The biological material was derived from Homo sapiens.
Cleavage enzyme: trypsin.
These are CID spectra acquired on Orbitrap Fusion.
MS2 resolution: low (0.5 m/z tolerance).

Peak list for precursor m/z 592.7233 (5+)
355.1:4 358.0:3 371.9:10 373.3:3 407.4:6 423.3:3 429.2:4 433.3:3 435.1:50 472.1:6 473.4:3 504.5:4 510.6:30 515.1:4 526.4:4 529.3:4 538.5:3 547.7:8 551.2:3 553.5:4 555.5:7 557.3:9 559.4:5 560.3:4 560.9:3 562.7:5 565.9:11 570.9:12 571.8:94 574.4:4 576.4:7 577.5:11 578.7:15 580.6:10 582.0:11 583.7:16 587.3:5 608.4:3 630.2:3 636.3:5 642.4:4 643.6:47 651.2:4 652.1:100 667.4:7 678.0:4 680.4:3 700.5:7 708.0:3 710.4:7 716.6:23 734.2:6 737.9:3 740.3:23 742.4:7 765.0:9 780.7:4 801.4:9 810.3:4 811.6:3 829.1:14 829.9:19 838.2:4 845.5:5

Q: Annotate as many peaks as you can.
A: 433.3 = y2 +GK[+229.1629], 667.4 = y4 +PH, 652.1 = y10²⁺, 435.1 = y10³⁺, 740.3 = y16³⁺, 529.3 = b3 +[+229.1629]-VAE, 742.4 = b5 +NV, 371.9 = b5²⁺, 765.0 = b10²⁺, 643.6 = b8²⁺ or b4, 716.6 = y11²⁺ or y15³⁺

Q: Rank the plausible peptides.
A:
#1 [+229.1629]-VAENVADK[+229.1629]NEEPSSNHIPHGK[+229.1629] (prob. 99%)